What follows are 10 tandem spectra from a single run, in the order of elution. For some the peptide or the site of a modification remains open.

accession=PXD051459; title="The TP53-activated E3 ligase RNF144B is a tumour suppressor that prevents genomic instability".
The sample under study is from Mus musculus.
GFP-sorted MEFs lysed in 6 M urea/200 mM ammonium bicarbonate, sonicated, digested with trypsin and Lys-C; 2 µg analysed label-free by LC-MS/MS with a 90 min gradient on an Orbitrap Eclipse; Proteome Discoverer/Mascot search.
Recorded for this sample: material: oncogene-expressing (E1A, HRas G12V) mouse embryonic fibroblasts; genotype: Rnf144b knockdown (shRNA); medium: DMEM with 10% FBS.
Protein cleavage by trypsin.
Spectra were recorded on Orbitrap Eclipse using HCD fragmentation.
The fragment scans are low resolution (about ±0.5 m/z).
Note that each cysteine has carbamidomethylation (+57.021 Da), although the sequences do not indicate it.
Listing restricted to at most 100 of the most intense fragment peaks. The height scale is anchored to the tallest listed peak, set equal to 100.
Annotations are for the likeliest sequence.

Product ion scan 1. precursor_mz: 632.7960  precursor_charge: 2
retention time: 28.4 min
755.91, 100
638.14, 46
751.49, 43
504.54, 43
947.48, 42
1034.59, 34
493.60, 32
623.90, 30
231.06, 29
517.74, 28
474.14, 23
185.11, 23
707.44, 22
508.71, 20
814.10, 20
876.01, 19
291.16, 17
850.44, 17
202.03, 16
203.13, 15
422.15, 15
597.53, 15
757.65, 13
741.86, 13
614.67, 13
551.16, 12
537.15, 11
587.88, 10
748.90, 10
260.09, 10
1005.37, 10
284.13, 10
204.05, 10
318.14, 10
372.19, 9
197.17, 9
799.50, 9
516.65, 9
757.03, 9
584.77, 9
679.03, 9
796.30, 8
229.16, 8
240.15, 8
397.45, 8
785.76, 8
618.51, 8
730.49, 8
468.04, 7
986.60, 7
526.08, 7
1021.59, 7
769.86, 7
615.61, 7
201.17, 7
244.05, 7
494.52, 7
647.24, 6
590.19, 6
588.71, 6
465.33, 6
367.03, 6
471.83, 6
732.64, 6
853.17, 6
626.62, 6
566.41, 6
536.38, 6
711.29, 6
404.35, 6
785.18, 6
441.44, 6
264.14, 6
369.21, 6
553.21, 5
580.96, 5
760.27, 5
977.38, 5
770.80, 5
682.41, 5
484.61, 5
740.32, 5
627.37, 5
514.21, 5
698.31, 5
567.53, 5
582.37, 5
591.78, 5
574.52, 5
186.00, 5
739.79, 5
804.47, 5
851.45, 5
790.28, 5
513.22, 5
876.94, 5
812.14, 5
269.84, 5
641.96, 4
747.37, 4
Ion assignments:
422.15: y3
537.15: y4
638.14: y5
751.49: y6
850.44: y7
947.48: y8
1034.59: y9
517.74: y9++
231.06: b2
318.14: b3
514.21: b5
627.37: b6
623.90: p-H2O++
851.45: y7 isotope
Peptide matches:
#1 TESPVLTN[Deamidated]SCR: confident
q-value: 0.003 | Protein match: Protein unc-45 homolog A (Unc45a, Q99KD5) | Residues: 654-664 | Protein's organism: Mus musculus

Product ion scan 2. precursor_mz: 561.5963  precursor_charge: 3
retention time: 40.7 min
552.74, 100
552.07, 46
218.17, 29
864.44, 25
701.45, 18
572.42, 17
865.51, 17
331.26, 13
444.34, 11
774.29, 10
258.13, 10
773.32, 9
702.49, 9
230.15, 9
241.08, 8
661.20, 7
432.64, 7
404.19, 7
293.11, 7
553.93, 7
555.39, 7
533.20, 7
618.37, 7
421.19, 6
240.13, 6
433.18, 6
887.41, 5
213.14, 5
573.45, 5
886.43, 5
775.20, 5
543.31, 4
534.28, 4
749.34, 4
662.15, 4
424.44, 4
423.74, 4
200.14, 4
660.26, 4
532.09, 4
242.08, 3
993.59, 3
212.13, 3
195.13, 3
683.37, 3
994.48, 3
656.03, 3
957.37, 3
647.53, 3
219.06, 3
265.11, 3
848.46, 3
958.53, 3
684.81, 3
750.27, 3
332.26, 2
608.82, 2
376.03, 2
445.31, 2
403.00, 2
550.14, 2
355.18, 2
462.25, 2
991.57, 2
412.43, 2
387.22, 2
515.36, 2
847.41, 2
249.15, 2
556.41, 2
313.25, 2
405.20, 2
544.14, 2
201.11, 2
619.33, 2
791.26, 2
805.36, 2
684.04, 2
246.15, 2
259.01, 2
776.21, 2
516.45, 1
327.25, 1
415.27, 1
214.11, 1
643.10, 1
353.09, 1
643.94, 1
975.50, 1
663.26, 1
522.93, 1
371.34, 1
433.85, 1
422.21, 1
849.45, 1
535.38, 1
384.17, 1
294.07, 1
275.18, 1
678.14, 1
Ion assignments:
656.03: y12++
258.13: b3
444.34: b5
240.13: b3-H2O
355.18: b4-H2O
230.15: a3
773.32: b8 or y7
445.31: b5 isotope
Peptide matches:
#1 DAADAEEAHAEGLAR[Deamidated]R: doubtful

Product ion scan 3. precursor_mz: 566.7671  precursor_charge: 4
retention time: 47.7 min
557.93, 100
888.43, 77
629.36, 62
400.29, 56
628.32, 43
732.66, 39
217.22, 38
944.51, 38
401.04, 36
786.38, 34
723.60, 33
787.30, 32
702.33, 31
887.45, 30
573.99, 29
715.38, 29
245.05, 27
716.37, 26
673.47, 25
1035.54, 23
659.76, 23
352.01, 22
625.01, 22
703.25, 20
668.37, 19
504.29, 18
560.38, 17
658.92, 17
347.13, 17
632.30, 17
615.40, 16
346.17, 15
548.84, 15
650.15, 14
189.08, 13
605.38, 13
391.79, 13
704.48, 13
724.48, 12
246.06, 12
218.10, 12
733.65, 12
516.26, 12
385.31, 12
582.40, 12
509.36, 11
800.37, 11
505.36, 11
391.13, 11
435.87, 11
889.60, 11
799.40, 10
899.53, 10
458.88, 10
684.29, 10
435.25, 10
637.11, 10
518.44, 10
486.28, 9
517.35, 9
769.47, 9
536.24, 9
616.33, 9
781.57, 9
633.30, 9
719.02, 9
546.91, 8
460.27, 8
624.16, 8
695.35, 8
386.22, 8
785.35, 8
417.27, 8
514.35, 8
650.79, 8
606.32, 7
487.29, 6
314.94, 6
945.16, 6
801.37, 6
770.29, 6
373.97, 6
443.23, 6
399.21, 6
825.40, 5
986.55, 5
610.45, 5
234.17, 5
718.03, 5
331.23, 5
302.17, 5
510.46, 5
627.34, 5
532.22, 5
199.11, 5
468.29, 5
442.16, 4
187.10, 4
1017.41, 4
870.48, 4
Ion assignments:
417.27: y4
658.92: b12++
888.43: b15++
399.21: y4-H2O
786.38: b14-H2O++
625.01: y11++ or y17+++
715.38: b6 or b13++
Peptide matches:
#1 FFPGHESRGTEALCWAGGQR via the M+1 peak: tentative

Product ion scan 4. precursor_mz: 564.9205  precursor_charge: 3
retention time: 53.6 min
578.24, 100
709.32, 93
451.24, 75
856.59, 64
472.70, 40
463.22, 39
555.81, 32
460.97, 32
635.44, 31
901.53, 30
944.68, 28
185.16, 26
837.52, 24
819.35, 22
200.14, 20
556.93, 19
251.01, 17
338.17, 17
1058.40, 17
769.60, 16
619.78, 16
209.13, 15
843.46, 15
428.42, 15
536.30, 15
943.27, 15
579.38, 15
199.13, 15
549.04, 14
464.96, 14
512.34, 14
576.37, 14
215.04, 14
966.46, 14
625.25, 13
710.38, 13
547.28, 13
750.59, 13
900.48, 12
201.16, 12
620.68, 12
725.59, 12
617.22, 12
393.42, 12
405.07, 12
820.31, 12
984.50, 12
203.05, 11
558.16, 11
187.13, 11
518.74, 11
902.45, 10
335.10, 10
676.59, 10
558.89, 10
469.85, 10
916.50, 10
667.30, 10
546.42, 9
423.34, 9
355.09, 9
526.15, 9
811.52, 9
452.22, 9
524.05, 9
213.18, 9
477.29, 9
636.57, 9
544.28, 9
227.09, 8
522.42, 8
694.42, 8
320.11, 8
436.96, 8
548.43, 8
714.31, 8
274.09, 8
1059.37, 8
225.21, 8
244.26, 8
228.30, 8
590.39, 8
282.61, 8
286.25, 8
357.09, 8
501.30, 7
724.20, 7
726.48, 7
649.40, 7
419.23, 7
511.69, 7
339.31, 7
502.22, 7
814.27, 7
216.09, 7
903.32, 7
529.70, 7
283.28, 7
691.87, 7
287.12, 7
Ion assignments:
335.10: y2
463.22: y3
578.24: y4
709.32: y5
1058.40: y8
529.70: y8++
209.13: b2
338.17: b3
451.24: b4
282.61: b5++
635.44: b6
837.52: b8
419.23: b8++
984.50: b9
320.11: b3-H2O
966.46: b9-H2O
536.30: a5
452.22: b4 isotope
579.38: y4 isotope
636.57: b6 isotope
710.38: y5 isotope
1059.37: y8 isotope
Peptide matches:
#1 HAELIAN[Deamidated]SFMDQCR: confident
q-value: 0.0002 | Protein match: Ataxin-10 (Atxn10, P28658) | Residues: 271-284 | Protein's organism: Mus musculus

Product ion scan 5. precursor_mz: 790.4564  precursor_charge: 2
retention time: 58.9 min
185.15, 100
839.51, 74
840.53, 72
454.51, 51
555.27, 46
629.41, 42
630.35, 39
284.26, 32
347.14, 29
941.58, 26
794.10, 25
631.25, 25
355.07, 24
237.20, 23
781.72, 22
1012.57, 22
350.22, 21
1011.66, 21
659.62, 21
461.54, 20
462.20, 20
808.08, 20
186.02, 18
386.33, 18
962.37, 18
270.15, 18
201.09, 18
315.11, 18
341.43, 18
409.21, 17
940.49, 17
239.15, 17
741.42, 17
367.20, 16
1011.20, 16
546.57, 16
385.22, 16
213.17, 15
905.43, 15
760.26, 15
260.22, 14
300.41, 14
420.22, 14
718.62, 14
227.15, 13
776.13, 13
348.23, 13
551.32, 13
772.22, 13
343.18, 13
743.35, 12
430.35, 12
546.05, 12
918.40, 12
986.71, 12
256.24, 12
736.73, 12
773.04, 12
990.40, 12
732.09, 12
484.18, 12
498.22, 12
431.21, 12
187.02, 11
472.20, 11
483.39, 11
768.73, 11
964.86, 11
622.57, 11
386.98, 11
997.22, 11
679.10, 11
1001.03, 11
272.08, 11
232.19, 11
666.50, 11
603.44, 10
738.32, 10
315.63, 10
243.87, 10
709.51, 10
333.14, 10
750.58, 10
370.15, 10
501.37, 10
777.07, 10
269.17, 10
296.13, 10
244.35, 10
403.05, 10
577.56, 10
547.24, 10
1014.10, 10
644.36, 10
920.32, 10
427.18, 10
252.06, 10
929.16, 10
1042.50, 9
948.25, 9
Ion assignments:
260.22: y2
629.41: y7
839.51: y9
1011.66: y11
555.27: y12++
185.15: b2
284.26: b3
385.22: b4
741.42: b8
386.33: y4-H2O
367.20: b4-H2O
551.32: b6-H2O
256.24: a3
781.72: p-H2O++
Peptide matches:
#1 ALVTSPATPLPAGSGIK: confident
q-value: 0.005 | Protein match: Craniofacial development protein 1 (Cfdp1, O88271) | Residues: 199-215 | Protein's organism: Mus musculus

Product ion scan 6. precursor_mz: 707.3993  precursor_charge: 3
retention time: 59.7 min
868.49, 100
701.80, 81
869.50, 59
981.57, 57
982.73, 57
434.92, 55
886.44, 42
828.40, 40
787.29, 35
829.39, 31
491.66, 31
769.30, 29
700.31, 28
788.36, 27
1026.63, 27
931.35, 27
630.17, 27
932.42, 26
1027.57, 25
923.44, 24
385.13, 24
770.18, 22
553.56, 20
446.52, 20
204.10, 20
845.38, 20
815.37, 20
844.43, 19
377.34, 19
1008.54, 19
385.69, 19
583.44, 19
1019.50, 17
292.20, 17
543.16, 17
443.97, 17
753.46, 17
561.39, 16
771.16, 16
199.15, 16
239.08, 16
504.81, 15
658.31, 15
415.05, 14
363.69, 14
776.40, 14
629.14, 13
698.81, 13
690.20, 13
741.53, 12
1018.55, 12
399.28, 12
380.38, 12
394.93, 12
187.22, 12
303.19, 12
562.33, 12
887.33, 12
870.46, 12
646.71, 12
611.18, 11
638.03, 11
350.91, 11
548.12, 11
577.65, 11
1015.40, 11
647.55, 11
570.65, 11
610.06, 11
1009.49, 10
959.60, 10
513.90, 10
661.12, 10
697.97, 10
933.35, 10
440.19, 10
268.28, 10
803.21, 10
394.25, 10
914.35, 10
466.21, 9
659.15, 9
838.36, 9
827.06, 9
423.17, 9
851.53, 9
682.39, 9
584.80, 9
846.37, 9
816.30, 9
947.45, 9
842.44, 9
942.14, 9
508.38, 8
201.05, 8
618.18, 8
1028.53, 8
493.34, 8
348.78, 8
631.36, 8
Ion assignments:
583.44: y5
753.46: y7
868.49: y8
434.92: y8++
981.57: y9
491.66: y9++
548.12: y10++
399.28: b3
741.53: b6
828.40: b7
1026.63: b9
513.90: b9++
701.80: p-H2O+++
869.50: y8 isotope
Peptide matches:
#1 LREQTLSPTIIN[Deamidated]GLHSIAR: confident
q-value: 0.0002 | Protein match: Protein transport protein Sec31A (Sec31a, Q3UPL0) | Residues: 1167-1185 | Protein's organism: Mus musculus

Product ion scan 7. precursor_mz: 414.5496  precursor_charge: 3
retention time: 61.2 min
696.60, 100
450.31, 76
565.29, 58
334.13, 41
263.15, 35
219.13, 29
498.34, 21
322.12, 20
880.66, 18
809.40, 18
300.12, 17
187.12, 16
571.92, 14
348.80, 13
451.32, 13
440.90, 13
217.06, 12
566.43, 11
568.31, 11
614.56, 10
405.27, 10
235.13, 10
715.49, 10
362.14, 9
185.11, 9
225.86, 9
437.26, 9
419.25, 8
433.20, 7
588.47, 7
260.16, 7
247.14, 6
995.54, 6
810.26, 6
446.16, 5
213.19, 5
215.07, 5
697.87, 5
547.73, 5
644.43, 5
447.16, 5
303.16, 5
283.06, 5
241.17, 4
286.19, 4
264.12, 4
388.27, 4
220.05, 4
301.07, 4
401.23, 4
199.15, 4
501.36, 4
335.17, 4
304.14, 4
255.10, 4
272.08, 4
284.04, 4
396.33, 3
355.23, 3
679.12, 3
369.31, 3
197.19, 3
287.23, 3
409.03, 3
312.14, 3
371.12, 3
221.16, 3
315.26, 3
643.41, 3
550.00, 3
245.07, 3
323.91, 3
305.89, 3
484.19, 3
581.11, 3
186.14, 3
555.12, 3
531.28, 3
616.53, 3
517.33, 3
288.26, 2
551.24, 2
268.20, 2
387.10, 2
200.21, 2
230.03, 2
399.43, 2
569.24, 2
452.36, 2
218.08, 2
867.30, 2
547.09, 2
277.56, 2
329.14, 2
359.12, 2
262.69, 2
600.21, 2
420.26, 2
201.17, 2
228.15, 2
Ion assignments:
303.16: y2
450.31: y3
225.86: y3++
565.29: y4
348.80: y5++
809.40: y6
405.27: y6++
440.90: y7++
995.54: y8
498.34: y8++
571.92: y9++
247.14: b2
362.14: b3
433.20: b4
219.13: a2
334.13: a3
451.32: y3 isotope
566.43: y4 isotope
810.26: y6 isotope
Peptide matches:
#1 VFDAIMN[Deamidated]FRK: confident
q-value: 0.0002 | Protein match: Elongation factor 2 (Eef2, P58252) | Residues: 300-309 | Protein's organism: Mus musculus

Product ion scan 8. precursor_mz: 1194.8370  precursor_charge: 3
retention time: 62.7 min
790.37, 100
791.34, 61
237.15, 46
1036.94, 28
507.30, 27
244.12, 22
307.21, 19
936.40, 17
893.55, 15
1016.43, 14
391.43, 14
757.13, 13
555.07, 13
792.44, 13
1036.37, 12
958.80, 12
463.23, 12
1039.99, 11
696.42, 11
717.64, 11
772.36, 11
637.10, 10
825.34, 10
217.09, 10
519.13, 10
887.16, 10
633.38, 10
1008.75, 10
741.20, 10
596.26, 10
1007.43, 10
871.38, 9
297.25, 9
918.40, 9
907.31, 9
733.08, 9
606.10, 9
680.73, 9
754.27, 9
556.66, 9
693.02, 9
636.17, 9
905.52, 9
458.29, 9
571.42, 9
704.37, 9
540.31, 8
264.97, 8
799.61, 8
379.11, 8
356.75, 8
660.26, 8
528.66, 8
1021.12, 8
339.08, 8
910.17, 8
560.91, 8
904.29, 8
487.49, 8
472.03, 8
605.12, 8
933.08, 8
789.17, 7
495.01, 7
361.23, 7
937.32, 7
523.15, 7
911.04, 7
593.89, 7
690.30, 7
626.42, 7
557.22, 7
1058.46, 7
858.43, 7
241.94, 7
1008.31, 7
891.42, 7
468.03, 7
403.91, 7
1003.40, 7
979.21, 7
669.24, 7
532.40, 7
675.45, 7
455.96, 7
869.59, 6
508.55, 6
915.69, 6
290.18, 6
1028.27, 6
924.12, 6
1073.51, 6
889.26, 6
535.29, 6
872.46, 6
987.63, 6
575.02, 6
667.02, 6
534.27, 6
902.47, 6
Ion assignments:
307.21: y2
523.15: y4
636.17: y5
790.37: y7
905.52: y8
958.80: y17++
1007.43: y18++
264.97: b2
596.26: b5
754.27: b7
1021.12: b19++
772.36: y7-H2O
1016.43: y9-H2O
463.23: b4-H2O
936.40: b9-H2O
237.15: a2
791.34: y7 isotope
937.32: b9-H2O isotope
Peptide matches:
#1 TYDTDASEAVSEIQGPCSENHSPAEDPGLSECK via the M+2 peak: fairly confident
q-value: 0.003 | Protein match: Telomere-associated protein RIF1 (Rif1, Q6PR54) | Residues: 1807-1839 | Protein's organism: Mus musculus

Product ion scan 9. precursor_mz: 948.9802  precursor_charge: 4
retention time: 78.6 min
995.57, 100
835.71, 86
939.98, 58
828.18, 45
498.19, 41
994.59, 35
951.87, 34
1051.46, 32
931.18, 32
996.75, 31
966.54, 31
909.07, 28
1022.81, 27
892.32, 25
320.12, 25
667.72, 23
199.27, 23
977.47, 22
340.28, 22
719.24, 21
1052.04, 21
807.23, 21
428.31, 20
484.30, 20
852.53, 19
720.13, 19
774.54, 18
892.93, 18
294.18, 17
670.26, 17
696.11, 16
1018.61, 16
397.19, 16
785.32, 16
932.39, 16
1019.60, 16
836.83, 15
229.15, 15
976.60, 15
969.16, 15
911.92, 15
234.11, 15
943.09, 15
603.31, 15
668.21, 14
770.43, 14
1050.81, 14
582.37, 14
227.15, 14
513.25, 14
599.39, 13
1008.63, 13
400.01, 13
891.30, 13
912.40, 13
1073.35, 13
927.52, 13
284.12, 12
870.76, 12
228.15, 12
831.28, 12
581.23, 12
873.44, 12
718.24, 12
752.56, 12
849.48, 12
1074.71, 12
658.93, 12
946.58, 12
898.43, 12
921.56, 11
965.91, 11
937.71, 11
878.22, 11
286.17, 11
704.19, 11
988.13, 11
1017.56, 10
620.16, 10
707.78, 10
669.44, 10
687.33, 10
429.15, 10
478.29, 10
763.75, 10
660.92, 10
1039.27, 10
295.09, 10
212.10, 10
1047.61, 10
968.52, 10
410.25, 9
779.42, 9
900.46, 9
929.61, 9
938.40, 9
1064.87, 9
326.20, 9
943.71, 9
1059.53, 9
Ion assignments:
234.11: y2
484.30: y4
599.39: y5
670.26: y6
785.32: y7
898.43: y8
995.57: y9
498.19: y9++
320.12: b3
946.58: b8
909.07: b16++
937.71: b17++
1022.81: b19++
1051.46: b20++
996.75: y9 isotope
Peptide matches:
#1 GDFFPPERPQQLPHGLGGIGMGLGPGGQPIDAN[Deamidated]HLSK: fairly confident
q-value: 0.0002 | Protein match: Heterogeneous nuclear ribonucleoprotein M (Hnrnpm, Q9D0E1) | Residues: 285-321 | Protein's organism: Mus musculus

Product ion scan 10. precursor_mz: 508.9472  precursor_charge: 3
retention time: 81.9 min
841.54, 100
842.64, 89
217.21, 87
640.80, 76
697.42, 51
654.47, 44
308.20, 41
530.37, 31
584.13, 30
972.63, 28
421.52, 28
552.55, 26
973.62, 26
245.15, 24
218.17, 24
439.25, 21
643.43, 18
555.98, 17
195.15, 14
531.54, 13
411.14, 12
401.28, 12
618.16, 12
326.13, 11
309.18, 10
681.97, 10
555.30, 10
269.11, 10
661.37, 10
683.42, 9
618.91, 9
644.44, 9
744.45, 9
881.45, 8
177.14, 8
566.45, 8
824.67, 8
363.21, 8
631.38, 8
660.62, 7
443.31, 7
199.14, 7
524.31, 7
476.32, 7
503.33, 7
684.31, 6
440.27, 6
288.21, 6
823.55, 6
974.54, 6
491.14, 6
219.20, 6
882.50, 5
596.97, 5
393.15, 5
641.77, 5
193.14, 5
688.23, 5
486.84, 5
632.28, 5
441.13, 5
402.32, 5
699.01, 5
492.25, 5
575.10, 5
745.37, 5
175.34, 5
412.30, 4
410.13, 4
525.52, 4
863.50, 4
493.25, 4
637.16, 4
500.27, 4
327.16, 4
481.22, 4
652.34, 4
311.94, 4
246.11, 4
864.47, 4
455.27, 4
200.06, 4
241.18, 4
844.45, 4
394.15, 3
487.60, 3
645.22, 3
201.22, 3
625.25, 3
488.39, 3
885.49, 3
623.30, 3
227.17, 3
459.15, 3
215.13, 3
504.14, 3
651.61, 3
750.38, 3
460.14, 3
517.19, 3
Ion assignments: no assignments
Peptide matches: unknown